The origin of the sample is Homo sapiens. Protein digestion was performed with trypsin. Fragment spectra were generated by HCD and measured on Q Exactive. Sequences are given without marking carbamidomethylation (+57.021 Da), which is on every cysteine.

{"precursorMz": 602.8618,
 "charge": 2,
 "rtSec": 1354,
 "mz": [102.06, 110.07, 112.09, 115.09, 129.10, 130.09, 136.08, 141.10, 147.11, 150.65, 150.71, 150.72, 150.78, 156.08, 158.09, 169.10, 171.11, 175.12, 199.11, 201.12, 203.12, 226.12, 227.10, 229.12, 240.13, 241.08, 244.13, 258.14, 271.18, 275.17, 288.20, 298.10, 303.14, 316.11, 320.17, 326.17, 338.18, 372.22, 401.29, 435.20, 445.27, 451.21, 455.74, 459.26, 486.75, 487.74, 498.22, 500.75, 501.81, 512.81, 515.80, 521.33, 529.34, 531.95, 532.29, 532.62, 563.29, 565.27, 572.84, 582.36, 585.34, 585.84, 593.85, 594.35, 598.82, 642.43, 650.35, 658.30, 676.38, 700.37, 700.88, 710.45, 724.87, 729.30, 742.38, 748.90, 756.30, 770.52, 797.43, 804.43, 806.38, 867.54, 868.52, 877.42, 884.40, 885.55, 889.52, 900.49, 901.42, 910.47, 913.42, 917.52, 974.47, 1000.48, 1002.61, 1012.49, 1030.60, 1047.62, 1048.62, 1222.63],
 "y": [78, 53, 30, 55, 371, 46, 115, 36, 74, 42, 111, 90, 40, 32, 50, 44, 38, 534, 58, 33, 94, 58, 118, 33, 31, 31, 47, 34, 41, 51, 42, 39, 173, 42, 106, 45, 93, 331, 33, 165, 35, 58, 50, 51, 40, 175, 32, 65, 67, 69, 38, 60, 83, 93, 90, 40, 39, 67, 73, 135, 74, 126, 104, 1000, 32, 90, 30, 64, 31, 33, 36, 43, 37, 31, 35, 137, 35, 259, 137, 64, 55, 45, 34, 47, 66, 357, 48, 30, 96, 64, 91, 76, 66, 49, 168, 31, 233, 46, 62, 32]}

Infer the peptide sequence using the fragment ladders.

Neutral mass 1203.709 Da (precursor m/z 602.8618, 2+).

Series: y; read from: C-terminus; start: water plus a proton (19.018):
y1 175.12: +156.10 = R
y2 288.20: +113.08 = L/I
y3 401.29: +113.09 = L/I
y4 529.34: +128.05 = Q
y5 642.43: +113.09 = L/I
y6 770.52: +128.09 = K
y7 885.55: +115.03 = D
Subtract the last y ion from the whole peptide (MH+): 319.17 = a gap that may be R + Y (this step gives no order)

b series, reading in from the N-terminus, initial value a proton (1.007):
b2 320.17: +319.16 = a gap that may be R + Y (this step gives no order)
b3 435.20: +115.03 = D
b4 563.29: +128.09 = K
b5 676.38: +113.09 = L/I
b6 804.43: +128.05 = Q
b7 917.52: +113.09 = L/I
b8 1030.60: +113.08 = L/I
MH+ - H2O - last b ion: 156.11 = R

Combined: <gap 319.16>DKLQLLR. These steps give only the mass of each gap. L is written for L/I.

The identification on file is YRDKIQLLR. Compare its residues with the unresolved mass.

- YR: calculated 319.164, observed 319.16
Its calculated mass is 1203.709 Da, and the precursor gives 1203.709.

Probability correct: 99%
Assignments:
594.35 parent-NH3++
175.12 y1
885.55 y7
770.52 y6
1030.60 b8
303.14 b2-NH3
1002.61 a8
435.20 b3
136.08 imm(Y)
320.17 b2
593.85 parent-H2O++
642.43 y5
529.34 y4
917.52 b7
512.81 y8-NH3++
804.43 b6
521.33 y8++
459.26 b7++
158.09 y1-NH3
889.52 a7
244.13 int DK
867.54 y7-H2O
288.20 y2
271.18 y2-NH3
563.29 b4
515.80 b8++
868.52 y7-NH3
401.29 y3
676.38 b5
900.49 b7-NH3
112.09 imm(R-NH3)